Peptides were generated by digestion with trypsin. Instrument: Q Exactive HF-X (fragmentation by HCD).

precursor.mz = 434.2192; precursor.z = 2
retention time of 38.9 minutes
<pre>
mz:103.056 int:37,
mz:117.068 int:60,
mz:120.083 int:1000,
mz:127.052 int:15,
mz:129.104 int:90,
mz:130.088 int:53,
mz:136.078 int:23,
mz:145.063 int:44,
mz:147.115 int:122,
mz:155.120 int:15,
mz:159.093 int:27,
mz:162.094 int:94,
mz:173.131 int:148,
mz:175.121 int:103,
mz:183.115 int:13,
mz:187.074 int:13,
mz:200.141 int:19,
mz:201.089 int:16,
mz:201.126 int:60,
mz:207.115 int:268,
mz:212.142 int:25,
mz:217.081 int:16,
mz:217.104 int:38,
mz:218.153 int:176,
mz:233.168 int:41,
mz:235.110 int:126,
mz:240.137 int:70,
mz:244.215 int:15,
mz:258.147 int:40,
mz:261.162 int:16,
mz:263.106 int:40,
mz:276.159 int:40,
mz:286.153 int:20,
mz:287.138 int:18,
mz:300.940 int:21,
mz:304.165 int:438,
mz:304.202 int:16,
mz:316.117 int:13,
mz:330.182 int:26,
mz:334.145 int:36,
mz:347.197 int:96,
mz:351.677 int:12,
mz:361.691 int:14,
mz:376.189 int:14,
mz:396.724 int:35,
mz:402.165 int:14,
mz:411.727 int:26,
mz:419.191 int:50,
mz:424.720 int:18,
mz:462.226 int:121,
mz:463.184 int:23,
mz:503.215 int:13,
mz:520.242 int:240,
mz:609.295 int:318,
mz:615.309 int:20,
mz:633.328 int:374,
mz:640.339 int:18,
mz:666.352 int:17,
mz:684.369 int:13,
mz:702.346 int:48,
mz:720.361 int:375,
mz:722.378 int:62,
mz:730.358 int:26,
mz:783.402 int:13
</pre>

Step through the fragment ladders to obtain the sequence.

Neutral precursor mass: 866.424 Da, from m/z 434.2192 at charge 2+.

y series, read from the C-terminus, beginning at water plus a proton (19.018):
y1 175.121: +156.103 = R
y2 304.165: +129.044 = E
y3 419.191: +115.026 = D
y4 520.242: +101.051 = T
y5 633.328: +113.086 = L/I
y6 720.361: +87.033 = S
From the final y ion to the full peptide (MH+): 147.07 = F

We match the spectrum to FSLTDER, calculated mass 866.413 Da. These steps cannot tell L from I.

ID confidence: near certain
Peak annotations: 120.083 F immonium; 173.131 internal SL-CO; 175.121 y1; 183.115 internal SL-H2O; 201.126 internal SL; 207.115 a2; 235.110 b2; 286.153 y2-H2O; 287.138 y2-NH3; 304.165 y2; 330.182 b3-H2O; 351.677 y6-H2O++; 402.165 y3-NH3; 419.191 y3; 503.215 y4-NH3; 520.242 y4; 633.328 y5; 702.346 y6-H2O; 720.361 y6
Another precursor seems to contribute: GSIFDAEK, charge 2, m/z 433.72; its peaks: 145.063 b2; 147.115 y1; 258.147 b3; 276.159 y2; 347.197 y3; 462.226 y4; 609.295 y5; 722.378 y6